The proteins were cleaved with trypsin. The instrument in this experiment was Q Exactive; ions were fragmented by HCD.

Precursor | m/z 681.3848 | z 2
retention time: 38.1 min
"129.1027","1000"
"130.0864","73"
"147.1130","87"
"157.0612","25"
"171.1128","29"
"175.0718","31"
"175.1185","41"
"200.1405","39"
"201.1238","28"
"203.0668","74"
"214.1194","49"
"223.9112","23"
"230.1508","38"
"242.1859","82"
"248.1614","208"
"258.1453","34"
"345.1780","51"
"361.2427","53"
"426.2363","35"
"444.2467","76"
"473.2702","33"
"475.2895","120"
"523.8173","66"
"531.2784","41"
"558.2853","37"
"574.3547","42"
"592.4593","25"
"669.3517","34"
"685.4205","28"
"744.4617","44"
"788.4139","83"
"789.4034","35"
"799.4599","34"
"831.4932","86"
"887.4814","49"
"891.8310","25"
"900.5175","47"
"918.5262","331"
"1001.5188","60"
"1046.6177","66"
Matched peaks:
* 147.1130 = y1 +K
* 248.1614 = y2 +T
* 361.2427 = y3 +I
* 475.2895 = y4 +N
* 574.3547 = y5 +V
* 744.4617 = y7 +GL
* 831.4932 = y8 +S
* 918.5262 = y9 +S
* 1046.6177 = y10 +K
* 523.8173 = y10(2+)
* 203.0668 = b2 +SD
* 444.2467 = b4 +LK
* 531.2784 = b5 +S
* 788.4139 = b8 +SGL
* 887.4814 = b9 +V
* 1001.5188 = b10 +N
* 129.1027 = y1-H2O
* 130.0864 = y1-NH3
* 230.1508 = y2-H2O
* 900.5175 = y9-H2O
* 426.2363 = b4-H2O
* 175.0718 = a2
* 171.1128 = int GL
* 214.1194 = int VN
* 242.1859 = int LK
* 258.1453 = int SGL
* 345.1780 = int SSGL
Proposed sequence: SDLKSSGLVNITK 99%
PTMs: none
Chemical formula: C58H104N16O21
Explained intensity: 88%
Observed mass: 1360.755 Da
Order not shown by the fragments: S1-D2, G7-L8